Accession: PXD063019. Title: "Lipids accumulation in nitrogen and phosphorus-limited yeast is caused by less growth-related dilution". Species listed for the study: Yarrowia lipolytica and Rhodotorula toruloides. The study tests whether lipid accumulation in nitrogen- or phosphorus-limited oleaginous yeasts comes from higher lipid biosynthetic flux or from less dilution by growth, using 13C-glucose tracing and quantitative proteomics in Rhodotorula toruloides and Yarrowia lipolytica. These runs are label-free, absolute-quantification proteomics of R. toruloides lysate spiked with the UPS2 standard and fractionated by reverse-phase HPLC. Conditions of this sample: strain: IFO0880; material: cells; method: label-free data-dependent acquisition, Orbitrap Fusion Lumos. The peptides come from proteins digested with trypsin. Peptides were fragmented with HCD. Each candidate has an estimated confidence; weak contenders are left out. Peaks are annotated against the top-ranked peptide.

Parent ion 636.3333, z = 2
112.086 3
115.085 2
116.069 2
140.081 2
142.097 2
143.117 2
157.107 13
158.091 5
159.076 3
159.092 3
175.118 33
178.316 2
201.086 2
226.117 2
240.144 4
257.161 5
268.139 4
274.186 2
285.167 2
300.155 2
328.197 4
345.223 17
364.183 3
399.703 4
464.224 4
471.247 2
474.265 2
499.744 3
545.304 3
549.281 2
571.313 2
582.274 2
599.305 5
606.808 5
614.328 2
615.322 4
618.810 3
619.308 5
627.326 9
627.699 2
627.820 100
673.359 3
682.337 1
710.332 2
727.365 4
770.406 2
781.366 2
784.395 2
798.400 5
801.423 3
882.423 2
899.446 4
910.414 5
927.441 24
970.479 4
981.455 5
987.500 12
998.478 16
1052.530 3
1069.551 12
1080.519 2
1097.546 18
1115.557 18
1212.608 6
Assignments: 175.12 = y1 +R, 274.19 = y2 +V, 345.22 = y3 +A, 474.27 = y4 +E, 545.30 = y5 +A, 673.36 = y6 +Q, 801.42 = y7 +Q, 987.50 = y8 +W, 1115.56 = y9 +Q, 285.17 = b2 +RQ, 471.25 = b3 +W, 599.31 = b4 +Q, 727.37 = b5 +Q, 364.18 = b5^2, 798.40 = b6 +A, 399.70 = b6^2, 927.44 = b7 +E, 464.22 = b7^2, 998.48 = b8 +A, 499.74 = b8^2, 1097.55 = b9 +V, 549.28 = b9^2, 157.11 = y1-H2O, 158.09 = y1-NH3, 257.16 = y2-NH3, 328.20 = y3-NH3, 784.40 = y7-NH3, 970.48 = y8-NH3, 268.14 = b2-NH3, 582.27 = b4-NH3, 710.33 = b5-NH3, 781.37 = b6-NH3, 910.41 = b7-NH3, 981.46 = b8-NH3, 1080.52 = b9-NH3, 571.31 = a4, 770.41 = a6, 899.45 = a7, 1069.55 = a9, 627.33 = p-H2O^2, 627.82 = p-NH3^2, 201.09 = internal AE, 300.16 = internal EAV, 112.09 = imm. R-NH3, 159.09 = imm. W
Best candidate: RQWQQAEAVR, 99%
Modified residues: none | Molecular formula: C54H86N20O16 | Error: -0.8 ppm | Neutral mass: 1270.652 Da | Order taken from the database: none